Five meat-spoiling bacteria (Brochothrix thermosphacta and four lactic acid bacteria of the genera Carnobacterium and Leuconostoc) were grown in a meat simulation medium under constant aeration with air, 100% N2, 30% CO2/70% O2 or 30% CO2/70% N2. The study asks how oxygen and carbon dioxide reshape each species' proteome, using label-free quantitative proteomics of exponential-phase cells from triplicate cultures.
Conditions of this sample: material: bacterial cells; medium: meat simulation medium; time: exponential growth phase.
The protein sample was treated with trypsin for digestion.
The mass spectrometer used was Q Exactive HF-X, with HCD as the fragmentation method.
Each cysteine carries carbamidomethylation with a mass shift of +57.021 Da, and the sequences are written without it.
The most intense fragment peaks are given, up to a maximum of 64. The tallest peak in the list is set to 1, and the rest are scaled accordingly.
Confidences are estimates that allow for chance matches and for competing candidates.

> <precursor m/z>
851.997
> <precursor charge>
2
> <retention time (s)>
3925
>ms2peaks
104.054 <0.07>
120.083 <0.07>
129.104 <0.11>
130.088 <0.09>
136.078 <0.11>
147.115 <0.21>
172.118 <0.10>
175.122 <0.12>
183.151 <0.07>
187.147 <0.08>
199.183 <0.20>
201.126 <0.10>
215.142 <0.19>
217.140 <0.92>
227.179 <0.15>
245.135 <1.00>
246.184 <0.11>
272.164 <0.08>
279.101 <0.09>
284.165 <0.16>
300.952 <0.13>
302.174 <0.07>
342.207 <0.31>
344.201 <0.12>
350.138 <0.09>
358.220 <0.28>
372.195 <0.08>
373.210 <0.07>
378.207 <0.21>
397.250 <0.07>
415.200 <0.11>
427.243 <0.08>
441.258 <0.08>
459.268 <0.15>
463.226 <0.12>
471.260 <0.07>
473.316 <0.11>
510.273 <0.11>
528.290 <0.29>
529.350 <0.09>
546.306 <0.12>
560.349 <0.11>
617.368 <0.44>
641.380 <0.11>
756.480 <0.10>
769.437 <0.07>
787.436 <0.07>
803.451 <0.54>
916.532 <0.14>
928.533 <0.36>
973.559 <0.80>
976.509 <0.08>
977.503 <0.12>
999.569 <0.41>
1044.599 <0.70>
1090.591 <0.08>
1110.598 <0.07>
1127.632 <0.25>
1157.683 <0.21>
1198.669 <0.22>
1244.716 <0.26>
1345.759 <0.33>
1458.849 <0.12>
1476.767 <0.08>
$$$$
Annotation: 147.115: y1; 246.184: y2; 473.316: y4; 560.349: y5; 617.368: y6; 803.451: y7; 916.532: y8; 973.559: y9; 1044.599: y10; 1157.683: y11; 1244.716: y12; 1345.759: y13; 1458.849: y14; 245.135: b2; 358.220: b3; 459.268: b4; 546.306: b5; 129.104: y1-H2O; 130.088: y1-NH3; 441.258: b4-H2O; 528.290: b5-H2O; 641.380: b6-H2O; 769.437: b8-H2O; 217.140: a2; 187.147: IT-CO internal; 199.183: II-CO internal; 201.126: SL internal; 215.142: IT internal; 227.179: II internal; 272.164: SLA internal; 284.165: ITS-H2O internal; 302.174: ITS internal; 372.195: GSNL internal; 373.210: TSLA internal; 104.054: immonium M
First choice: MIITSLAGLWGSNLVK (0.99)
PTMs: none
Chemical formula: C78H131N19O21S
Calculated monoisotopic mass: 1701.9488 Da
Bonds covered: 13 of 15
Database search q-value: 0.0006
Source protein: CAP-Gly protein (RAK27_13375, A0AAW9K871)
Residues: 326-341
Measured neutral mass: 1701.979 Da
Order not shown by the fragments: M1-I2, N13-L14